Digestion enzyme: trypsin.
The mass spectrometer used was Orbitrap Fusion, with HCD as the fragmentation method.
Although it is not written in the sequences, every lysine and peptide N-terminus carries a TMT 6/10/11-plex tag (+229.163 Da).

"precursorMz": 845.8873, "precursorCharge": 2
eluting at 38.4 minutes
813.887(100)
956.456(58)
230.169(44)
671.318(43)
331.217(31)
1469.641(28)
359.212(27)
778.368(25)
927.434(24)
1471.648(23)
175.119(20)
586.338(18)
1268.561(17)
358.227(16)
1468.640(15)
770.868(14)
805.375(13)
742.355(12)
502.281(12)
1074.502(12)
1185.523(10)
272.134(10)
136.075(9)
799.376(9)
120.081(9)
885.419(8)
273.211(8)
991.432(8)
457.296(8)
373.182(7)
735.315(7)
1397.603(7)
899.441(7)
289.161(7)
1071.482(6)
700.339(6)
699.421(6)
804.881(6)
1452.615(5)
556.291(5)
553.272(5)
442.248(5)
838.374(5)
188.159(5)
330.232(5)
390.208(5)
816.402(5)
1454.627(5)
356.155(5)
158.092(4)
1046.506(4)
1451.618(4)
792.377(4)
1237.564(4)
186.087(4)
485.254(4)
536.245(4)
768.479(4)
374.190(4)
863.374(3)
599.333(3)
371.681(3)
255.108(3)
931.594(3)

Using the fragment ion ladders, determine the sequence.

The precursor ion (m/z 845.8873, charge 2+) has a neutral mass of 1689.760 Da.

y series, read from the C-terminus, beginning at water plus a proton (19.018):
y1 175.119: +156.101 = R
y2 289.161: +114.042 = N
y3 390.208: +101.047 = T
y4 553.272: +163.064 = Y
y5 700.339: +147.067 = F
y7 885.419: +185.080 = maybe A + N, or G + Q; order not shown
y8 956.456: +71.037 = A
y9 1071.482: +115.026 = D
y10 1185.523: +114.041 = N
Going from the last y ion to the whole peptide (MH+): 505.24 = maybe E + M(+15.99), after taking off the terminal +229.16; order not shown

With a proton (1.007) as the starting point, the b ladder from the N-terminus reads:
b1 359.212: +358.205 = E with the terminal +229.16
b? 735.315: +376.103 = residues not identified by this step
b? 863.374: +128.059 = maybe Q, or A + G; order not shown
b? 991.432: +128.058 = Q

Across the two ladders, b 359.212 to the complement of y 1185.523: 147.04 = M(+15.99)
Across the two ladders, b 863.374 to the complement of y 885.419: 57.02 = G

matched_peptide = EM(ox)NDAGQFYTNR; calculated_mass = 1689.762 Da.

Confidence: 0.99
Explained peaks:
120.081	immonium F
136.075	immonium Y
158.092	y1-NH3
175.119	y1
230.169	whole tag
272.134	y2-NH3
289.161	y2
331.217	a1
359.212	b1
373.182	y3-NH3
390.208	y3
442.248	b2-CH4SO
536.245	y9^2+
553.272	y4
556.291	b3-CH4SO
671.318	b4-CH4SO
700.339	y5
735.315	b4
742.355	b5-CH4SO
799.376	b6-CH4SO
813.887	parent-CH4SO^2+
863.374	b6
885.419	y7
927.434	b7-CH4SO
956.456	y8
991.432	b7
1071.482	y9
1074.502	b8-CH4SO
1185.523	y10
1237.564	b9-CH4SO
1268.561	y11-CH4SO